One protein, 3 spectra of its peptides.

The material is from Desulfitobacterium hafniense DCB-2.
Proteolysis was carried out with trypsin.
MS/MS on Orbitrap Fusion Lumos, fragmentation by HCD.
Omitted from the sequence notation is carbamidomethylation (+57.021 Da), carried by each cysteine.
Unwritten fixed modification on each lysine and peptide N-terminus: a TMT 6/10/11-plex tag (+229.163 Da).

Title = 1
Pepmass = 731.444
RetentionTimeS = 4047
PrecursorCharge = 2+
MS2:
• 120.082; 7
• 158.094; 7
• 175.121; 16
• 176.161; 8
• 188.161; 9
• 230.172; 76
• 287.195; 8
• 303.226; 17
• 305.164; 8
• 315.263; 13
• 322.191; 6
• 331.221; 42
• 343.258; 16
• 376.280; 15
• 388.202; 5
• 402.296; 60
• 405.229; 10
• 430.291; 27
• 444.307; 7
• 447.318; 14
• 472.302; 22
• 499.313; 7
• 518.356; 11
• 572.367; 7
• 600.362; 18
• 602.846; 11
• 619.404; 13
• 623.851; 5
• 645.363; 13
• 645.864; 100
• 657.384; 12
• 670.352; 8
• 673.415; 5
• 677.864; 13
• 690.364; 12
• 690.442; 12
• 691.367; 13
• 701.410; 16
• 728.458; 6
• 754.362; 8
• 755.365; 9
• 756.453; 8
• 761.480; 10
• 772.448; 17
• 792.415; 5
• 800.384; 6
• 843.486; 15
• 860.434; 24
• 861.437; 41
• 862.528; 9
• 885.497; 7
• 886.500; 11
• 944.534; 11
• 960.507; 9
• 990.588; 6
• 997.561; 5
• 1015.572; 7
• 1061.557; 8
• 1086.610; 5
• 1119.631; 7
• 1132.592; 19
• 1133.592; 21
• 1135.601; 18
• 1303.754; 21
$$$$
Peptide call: LEQTAATAAK (high)
Labelled peaks: 376.280 is y1, 447.318 is y2, 518.356 is y3, 619.404 is y4, 690.442 is y5, 761.480 is y6, 862.528 is y7, 990.588 is y8, 1119.631 is y9, 343.258 is b1, 472.302 is b2, 600.362 is b3, 701.410 is b4, 772.448 is b5, 843.486 is b6, 944.534 is b7, 1015.572 is b8, 1086.610 is b9, 430.291 is y2-NH3, 673.415 is y5-NH3, 997.561 is b8-H2O, 315.263 is a1, 444.307 is a2, 572.367 is a3, 230.172 is intact tag

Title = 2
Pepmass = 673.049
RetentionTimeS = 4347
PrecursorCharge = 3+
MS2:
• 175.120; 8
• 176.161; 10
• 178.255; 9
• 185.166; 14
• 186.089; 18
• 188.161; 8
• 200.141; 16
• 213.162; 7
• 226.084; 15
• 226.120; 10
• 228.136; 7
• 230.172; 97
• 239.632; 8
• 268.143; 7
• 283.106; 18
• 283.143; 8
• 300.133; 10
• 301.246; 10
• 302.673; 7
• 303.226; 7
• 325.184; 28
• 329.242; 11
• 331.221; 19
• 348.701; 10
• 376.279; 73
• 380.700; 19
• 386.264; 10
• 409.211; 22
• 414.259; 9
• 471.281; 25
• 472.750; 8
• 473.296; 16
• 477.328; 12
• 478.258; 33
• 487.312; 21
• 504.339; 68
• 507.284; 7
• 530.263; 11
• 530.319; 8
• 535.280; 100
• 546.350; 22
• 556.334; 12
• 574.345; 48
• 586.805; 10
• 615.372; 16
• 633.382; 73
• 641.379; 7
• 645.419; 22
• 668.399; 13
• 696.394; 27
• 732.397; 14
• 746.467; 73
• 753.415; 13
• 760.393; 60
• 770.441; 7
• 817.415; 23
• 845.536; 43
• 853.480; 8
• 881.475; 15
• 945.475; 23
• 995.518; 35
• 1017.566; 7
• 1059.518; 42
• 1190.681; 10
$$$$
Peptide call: TM[+15.9949]GPQGQNIVIEQK (high)
Labelled peaks: 376.279 is y1, 504.339 is y2, 633.382 is y3, 746.467 is y4, 845.536 is y5, 770.441 is y12++, 331.221 is b1, 478.258 is b2, 535.280 is b3, 760.393 is b5, 817.415 is b6, 945.475 is b7, 1059.518 is b8, 487.312 is y2-NH3, 615.372 is y3-H2O, 414.259 is b2-CH4SO, 471.281 is b3-CH4SO, 696.394 is b5-CH4SO, 753.415 is b6-CH4SO, 881.475 is b7-CH4SO, 995.518 is b8-CH4SO, 303.226 is a1, 507.284 is a3, 732.397 is a5, 185.166 is internal-IV-CO, 186.089 is internal-QG, 200.141 is internal-NI-CO, 213.162 is internal-IV, 226.120 is internal-PQ, 228.136 is internal-NI, 283.143 is internal-GPQ, 300.133 is internal-GQN, 230.172 is intact tag

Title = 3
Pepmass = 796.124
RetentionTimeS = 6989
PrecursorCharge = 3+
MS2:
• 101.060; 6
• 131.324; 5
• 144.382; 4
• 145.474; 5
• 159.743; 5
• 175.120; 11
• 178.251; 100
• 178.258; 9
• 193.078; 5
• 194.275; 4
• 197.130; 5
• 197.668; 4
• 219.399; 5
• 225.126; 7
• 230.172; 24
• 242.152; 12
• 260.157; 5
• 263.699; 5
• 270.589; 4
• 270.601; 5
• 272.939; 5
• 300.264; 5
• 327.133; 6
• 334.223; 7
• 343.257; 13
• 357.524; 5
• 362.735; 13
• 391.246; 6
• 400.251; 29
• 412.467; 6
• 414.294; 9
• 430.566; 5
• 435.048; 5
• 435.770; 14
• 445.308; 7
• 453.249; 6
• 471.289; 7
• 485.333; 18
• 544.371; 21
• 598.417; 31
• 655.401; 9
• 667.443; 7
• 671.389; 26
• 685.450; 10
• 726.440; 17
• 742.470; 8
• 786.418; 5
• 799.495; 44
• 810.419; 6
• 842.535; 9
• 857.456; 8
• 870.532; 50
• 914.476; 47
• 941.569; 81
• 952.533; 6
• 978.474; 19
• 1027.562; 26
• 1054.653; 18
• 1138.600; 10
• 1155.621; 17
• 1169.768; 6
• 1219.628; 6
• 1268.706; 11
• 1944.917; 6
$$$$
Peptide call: IAALSGGAAIIQIGADTQM[+15.9949]ALR (high)
Labelled peaks: 175.120 is y1, 978.474 is y9, 1219.628 is y11, 343.257 is b1, 414.294 is b2, 485.333 is b3, 598.417 is b4, 685.450 is b5, 742.470 is b6, 799.495 is b7, 870.532 is b8, 941.569 is b9, 1054.653 is b10, 671.389 is y6-CH4SO, 786.418 is y7-CH4SO, 857.456 is y8-CH4SO, 914.476 is y9-CH4SO, 1027.562 is y10-CH4SO, 1155.621 is y11-CH4SO, 1268.706 is y12-CH4SO, 667.443 is b5-H2O, 842.535 is a8, 242.152 is internal-IGA, 230.172 is intact tag

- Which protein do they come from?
  60 kDa chaperonin (Dhaf_0716, B8FVZ4).

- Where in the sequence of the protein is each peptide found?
  TMGPQGQNIVIEQK (34-47), LEQTAATAAK (147-156), IAALSGGAAIIQIGADTQMALR (371-392).

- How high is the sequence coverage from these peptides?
  The sequence coverage is 46 of 541 residues, equal to 9%.